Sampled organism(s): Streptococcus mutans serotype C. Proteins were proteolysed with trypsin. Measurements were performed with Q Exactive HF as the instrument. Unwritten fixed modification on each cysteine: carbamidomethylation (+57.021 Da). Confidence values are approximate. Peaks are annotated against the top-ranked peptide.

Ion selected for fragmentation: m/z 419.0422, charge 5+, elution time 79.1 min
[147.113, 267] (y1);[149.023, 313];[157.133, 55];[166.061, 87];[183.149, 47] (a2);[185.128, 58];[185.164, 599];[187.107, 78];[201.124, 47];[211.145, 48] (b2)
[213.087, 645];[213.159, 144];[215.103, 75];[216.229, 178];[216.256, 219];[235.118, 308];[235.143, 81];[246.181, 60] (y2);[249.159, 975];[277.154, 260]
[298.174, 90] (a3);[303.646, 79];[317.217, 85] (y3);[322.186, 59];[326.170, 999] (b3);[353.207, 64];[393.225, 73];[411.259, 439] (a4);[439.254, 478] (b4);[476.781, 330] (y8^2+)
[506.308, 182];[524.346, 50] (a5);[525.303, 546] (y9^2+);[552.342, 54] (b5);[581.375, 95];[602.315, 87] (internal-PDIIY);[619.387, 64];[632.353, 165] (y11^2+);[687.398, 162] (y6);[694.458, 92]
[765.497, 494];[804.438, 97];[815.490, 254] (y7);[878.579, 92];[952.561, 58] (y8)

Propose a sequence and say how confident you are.
  IPDIIYIVDPHKEQIAVK [confident, 99%]
Probably co-isolated: LVYLALAHIIK, charge 3, m/z 418.60; its peaks: b2 = 213.159, y5 = 581.375, y6 = 694.458, y7 = 765.497, y8 = 878.579